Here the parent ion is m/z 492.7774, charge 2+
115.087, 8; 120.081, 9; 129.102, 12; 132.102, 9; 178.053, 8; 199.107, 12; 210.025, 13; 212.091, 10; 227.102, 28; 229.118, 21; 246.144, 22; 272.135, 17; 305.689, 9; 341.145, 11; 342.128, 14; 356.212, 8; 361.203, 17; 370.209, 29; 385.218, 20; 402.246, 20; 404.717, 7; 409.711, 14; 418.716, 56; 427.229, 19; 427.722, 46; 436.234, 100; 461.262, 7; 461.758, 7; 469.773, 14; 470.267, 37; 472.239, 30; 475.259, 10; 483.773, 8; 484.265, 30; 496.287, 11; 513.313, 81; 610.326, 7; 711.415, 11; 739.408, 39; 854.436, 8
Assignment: RDLKPENL (prob. 35%) / RDIKPENI (prob. 35%) / RDLKPENI (prob. 15%) / RDIKPENL (prob. 15%)
Mass alone cannot separate the I and L versions.
Neutral mass: 983.540 Da
Fragment assignments for the leading candidate:
115.087, 8 <none>; 120.081, 9 <none>; 129.102, 12 <none>; 132.102, 9 <y1+>; 178.053, 8 <none>; 199.107, 12 <int(PE-CO)>; 210.025, 13 <none>; 212.091, 10 <none>; 227.102, 28 <int(PE)>; 229.118, 21 <y2-NH3+>; 246.144, 22 <y2+>; 272.135, 17 <b2+>; 305.689, 9 <b5++>; 341.145, 11 <int(PEN)>; 342.128, 14 <none>; 356.212, 8 <none>; 361.203, 17 <b6-H2O++>; 370.209, 29 <b6++>; 385.218, 20 <b3+>; 402.246, 20 <none>; 404.717, 7 <none>; 409.711, 14 <none>; 418.716, 56 <b7-NH3++>; 427.229, 19 <b7++>; 427.722, 46 <none>; 436.234, 100 <none>; 461.262, 7 <none>; 461.758, 7 <none>; 469.773, 14 <none>; 470.267, 37 <none>; 472.239, 30 <y4+>; 475.259, 10 <none>; 483.773, 8 <prec-H2O++>; 484.265, 30 <prec-NH3++>; 496.287, 11 <b4-NH3+>; 513.313, 81 <b4+>; 610.326, 7 <none>; 711.415, 11 <a6+>; 739.408, 39 <b6+>; 854.436, 8 <none>

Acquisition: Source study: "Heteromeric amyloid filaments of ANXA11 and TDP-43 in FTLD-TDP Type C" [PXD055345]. Source species: Homo sapiens. The sample: material: prefrontal cortex, sarkosyl-insoluble filament extract; clinical group: FTLD-TDP type C; extract: sarkosyl-insoluble, chymotrypsin digest; fraction: 1. The peptides result from digestion with chymotrypsin. Acquisition: HCD on Q Exactive Plus.